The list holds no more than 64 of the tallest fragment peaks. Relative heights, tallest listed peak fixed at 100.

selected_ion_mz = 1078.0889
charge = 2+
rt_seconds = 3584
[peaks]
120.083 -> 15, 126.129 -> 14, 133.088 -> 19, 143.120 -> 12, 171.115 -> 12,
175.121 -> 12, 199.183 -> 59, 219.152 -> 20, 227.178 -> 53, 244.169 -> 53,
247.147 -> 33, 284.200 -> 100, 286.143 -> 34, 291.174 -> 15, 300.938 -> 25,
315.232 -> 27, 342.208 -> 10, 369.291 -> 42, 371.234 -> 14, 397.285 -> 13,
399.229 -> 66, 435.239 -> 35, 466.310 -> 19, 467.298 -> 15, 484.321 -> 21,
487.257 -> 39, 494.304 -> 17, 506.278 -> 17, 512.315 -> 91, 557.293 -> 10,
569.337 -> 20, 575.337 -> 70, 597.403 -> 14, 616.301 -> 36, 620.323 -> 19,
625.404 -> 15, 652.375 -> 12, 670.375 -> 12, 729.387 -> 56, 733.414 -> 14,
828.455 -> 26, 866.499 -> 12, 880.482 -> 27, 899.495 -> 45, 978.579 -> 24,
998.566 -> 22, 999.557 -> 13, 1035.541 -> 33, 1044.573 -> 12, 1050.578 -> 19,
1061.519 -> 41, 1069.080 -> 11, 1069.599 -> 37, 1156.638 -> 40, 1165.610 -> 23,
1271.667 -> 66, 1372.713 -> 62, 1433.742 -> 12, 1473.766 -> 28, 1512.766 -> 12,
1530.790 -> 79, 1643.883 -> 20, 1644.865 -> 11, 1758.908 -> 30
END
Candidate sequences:
* IIGIDLGTTN[Deamidated]SAVAVLEGGEPK, probability 99%
Elemental formula: C94H159N23O34
Precursor error: +9.9 ppm
Intensity explained: 65%
Cleavages seen: 17 of 21
Precursor neutral mass: 2154.163 Da
Order not fixed by the main ion series: G18-E20, P21-K22
Peaks accounted for: 244.17 y(2); 487.26 y(5); 616.30 y(6); 729.39 y(7); 828.46 y(8); 899.50 y(9); 998.57 y(10); 1069.60 y(11); 1156.64 y(12); 1271.67 y(13); 1372.71 y(14); 1473.77 y(15); 1530.79 y(16); 1643.88 y(17); 1758.91 y(18); 227.18 b(2); 284.20 b(3); 397.29 b(4); 512.32 b(5); 625.40 b(6); 999.56 b(10); 1512.77 y(16)-18; 494.30 b(5)-18; 199.18 a(2); 369.29 a(4); 484.32 a(5); 597.40 a(6); 1069.08 prec-18^2; 143.12 int(IG-28); 171.12 int(IG); 286.14 int(GID); 342.21 int(IDL); 399.23 int(IGID)

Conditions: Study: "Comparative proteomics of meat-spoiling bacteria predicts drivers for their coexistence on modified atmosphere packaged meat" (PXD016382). Experimental condition: material: bacterial cells; medium: meat simulation medium; time: exponential growth phase. The peptides come from proteins digested with trypsin. MS/MS on Q Exactive HF-X, fragmentation by HCD.